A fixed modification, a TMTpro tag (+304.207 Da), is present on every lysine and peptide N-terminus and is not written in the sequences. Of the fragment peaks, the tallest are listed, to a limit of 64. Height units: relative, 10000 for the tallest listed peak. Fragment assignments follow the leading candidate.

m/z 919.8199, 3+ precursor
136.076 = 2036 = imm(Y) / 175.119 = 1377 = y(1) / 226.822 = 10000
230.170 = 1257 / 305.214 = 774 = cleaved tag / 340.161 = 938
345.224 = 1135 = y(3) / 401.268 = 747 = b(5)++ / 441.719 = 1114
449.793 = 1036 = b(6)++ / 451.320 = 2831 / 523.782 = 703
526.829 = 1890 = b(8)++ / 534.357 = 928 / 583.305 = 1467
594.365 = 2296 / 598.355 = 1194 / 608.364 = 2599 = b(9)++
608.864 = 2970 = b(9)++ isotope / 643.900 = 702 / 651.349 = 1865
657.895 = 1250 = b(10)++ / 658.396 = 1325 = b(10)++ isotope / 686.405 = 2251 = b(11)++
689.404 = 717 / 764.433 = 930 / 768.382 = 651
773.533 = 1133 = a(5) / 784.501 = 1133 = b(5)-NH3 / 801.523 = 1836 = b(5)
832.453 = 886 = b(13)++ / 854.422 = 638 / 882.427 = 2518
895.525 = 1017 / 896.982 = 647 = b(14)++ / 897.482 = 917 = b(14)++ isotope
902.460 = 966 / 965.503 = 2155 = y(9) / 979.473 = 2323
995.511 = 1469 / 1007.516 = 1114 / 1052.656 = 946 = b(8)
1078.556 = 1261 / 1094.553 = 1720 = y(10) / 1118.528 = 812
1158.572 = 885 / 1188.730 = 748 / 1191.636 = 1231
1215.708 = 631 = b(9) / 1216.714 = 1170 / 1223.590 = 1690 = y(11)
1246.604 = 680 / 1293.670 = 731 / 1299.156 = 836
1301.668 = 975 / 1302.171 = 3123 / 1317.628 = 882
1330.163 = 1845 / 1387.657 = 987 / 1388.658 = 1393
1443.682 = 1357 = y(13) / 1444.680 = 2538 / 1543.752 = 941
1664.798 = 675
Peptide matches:
* RLVGAPPGYVGYEEGGYLTEAVR [99%]
Mods: only the fixed ones
Chemical formula: C119[13C]7H194N30[15N]2O37
Calculated mass: 2756.4458 Da
Mass error: -2.9 ppm
Cleavages seen: 11 of 22
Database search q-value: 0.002
Precursor neutral mass: 2756.438 Da
Specificity: one end was not made by the enzyme

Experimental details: The enzyme used for digestion was trypsin. The spectra were recorded on Orbitrap Fusion Lumos.